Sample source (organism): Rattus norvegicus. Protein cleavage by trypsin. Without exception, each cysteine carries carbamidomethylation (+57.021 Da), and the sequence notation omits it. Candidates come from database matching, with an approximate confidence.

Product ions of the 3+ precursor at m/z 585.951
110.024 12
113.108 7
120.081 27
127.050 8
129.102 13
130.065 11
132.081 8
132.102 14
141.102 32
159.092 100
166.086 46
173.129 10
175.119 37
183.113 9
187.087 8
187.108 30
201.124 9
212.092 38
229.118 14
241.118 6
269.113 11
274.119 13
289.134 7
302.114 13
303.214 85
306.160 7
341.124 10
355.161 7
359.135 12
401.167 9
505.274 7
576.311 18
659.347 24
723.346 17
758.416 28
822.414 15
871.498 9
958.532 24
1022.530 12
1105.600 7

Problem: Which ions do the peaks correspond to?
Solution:
120.081  Imm-F
159.092  Imm-W
175.119  y1
201.124  a2
212.092  b2-NH3
229.118  b2
269.113  b3-NH3
274.119  internal DW-CO
302.114  internal DW
303.214  y2
359.135  internal GDW
401.167  b4
505.274  y4
576.311  y5
659.347  y6-CH4SO
723.346  y6
758.416  y7-CH4SO
822.414  y7
871.498  y8-CH4SO
958.532  y9-CH4SO
1022.530  y9
1105.600  y10-CH4SO

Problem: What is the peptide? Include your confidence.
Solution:
  LN[Deamidated]GDWFSIVM[Oxidation]ASDKR, good, 90%

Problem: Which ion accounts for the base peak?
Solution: At m/z 159.092 the ion is Imm-W, which denotes the immonium ion of tryptophan.

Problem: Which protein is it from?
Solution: Lipocalin/cytosolic fatty-acid binding domain-containing protein (A0ABK0L668), residues 34 to 48 (shared; other genes: 4).

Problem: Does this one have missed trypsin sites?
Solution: After K14; 1 in total.

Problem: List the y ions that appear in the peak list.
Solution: y1, y2, y4, y5, y6, y7 and y9.